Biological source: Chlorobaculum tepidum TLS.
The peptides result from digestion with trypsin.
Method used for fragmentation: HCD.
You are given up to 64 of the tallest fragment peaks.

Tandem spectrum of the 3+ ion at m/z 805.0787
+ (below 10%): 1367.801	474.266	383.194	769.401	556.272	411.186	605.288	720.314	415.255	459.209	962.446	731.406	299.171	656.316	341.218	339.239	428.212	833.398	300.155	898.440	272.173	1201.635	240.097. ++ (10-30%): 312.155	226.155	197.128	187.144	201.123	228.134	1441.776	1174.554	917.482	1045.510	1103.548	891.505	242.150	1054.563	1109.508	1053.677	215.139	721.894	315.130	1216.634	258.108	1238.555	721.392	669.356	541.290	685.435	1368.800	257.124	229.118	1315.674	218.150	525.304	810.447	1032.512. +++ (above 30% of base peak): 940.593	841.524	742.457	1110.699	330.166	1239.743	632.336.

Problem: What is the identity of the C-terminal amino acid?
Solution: Lysine, written K.

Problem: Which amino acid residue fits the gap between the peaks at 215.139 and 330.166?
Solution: Measured gap 115.027 versus residue mass 115.027: a match to aspartate (D).

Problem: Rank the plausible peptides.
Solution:
#1 LTDIEGIDDPKLADWVGTANAAK	near certain, 99%

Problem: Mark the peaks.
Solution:
218.150: y2
474.266: y5
632.336: y7
731.406: y8
917.482: y9
1032.512: y10
1103.548: y11
1216.634: y12
1441.776: y14
721.392: y14^2
215.139: b2
330.166: b3
201.123: y2-NH3
197.128: b2-H2O
312.155: b3-H2O
833.398: b15-NH3^2
187.144: a2
257.124: internal ANA
300.155: internal IEG
339.239: internal PKL
459.209: internal TDIE
525.304: internal PKLAD
721.894: y14^2+i

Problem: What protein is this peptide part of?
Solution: Peptide chain release factor 3 (prfC, Q8KE72), residues 201 to 223.

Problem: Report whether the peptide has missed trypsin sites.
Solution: Total missed: 1 (after K11).

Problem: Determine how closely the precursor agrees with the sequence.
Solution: m/z (calc) = 805.0797; error = -1.2 ppm.